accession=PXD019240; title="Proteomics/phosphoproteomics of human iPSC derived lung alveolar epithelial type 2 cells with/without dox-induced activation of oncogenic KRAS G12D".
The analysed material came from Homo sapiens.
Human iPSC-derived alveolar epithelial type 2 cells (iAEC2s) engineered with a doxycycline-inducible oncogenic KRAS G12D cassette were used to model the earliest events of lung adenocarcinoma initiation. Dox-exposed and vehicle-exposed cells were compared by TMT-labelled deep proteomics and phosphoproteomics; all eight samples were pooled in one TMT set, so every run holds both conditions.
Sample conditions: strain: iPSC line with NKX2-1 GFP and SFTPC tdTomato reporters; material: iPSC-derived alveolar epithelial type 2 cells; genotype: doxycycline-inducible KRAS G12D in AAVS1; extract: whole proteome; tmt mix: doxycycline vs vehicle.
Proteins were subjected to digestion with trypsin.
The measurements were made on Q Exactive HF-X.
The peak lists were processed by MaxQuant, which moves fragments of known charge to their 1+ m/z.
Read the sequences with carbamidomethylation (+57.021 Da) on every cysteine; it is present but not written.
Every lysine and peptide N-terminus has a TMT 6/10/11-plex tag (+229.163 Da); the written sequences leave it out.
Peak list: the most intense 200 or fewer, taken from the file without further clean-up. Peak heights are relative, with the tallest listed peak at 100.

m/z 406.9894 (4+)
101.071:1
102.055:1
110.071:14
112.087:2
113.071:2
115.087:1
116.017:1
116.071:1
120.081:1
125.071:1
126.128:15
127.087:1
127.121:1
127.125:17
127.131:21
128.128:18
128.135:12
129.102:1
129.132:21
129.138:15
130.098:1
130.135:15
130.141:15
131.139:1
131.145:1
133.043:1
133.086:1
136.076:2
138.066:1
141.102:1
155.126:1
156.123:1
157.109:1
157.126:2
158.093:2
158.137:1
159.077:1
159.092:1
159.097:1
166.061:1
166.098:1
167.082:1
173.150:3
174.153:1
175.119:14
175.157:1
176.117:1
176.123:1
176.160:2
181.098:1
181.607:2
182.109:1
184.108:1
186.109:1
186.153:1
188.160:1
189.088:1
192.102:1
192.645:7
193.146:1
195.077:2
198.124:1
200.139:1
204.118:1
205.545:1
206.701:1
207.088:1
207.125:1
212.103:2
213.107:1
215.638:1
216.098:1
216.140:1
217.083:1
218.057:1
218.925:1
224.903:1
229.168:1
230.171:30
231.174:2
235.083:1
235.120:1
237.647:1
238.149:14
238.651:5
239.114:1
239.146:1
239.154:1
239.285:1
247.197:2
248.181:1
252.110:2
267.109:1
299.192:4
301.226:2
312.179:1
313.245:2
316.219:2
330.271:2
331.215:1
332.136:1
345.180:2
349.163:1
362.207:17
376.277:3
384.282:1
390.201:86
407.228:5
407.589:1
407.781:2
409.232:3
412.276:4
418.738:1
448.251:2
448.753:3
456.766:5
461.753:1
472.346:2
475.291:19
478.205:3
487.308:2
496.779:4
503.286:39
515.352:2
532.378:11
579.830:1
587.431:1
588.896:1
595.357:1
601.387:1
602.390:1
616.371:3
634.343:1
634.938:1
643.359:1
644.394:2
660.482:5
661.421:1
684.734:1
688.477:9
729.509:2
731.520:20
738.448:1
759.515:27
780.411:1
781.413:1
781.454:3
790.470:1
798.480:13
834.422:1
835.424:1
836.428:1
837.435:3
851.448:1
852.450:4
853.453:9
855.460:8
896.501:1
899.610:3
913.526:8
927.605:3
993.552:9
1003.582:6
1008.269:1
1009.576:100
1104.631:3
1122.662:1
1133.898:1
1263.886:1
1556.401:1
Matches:
  CIIPNHEKR, 99%
Mods: only the fixed ones; Chemical formula: C65[13C]8H123N19[15N]2O18S; Calculated monoisotopic mass: 1623.9285 Da; Error: +0.0 ppm; Share of listed intensity explained: 69%; Measured neutral mass: 1623.928 Da
Assignments:
175.119 → y(1)
532.378 → y(2)
661.421 → y(3)
331.215 → y(3)^2+
798.480 → y(4)
456.766 → y(5)^2+
1009.576 → y(6)
1122.662 → y(7)
390.201 → b(1)
503.286 → b(2)
616.371 → b(3)
157.109 → y(1)-H2O
158.093 → y(1)-NH3
515.352 → y(2)-NH3
644.394 → y(3)-NH3
781.454 → y(4)-NH3
448.251 → y(5)-NH3^2+
496.779 → y(6)-NH3^2+
362.207 → a(1)
475.291 → a(2)
184.108 → internal PN-CO
212.103 → internal PN
239.114 → internal HE-CO
252.110 → internal NH
267.109 → internal HE
349.163 → internal PNH
478.205 → internal PNHE
487.308 → internal EK
102.055 → E immonium
110.071 → H immonium
112.087 → R-NH3 immonium
133.043 → C(cam) immonium
230.171 → cleaved tag
126.128 → tag reporter
127.121 → tag reporter
127.125 → tag reporter
127.131 → tag reporter
128.128 → tag reporter
128.135 → tag reporter
129.132 → tag reporter
129.138 → tag reporter
130.135 → tag reporter
130.141 → tag reporter
131.139 → tag reporter
131.145 → tag reporter
176.123 → y(1) 13C
213.107 → internal PN 13C
231.174 → cleaved tag 13C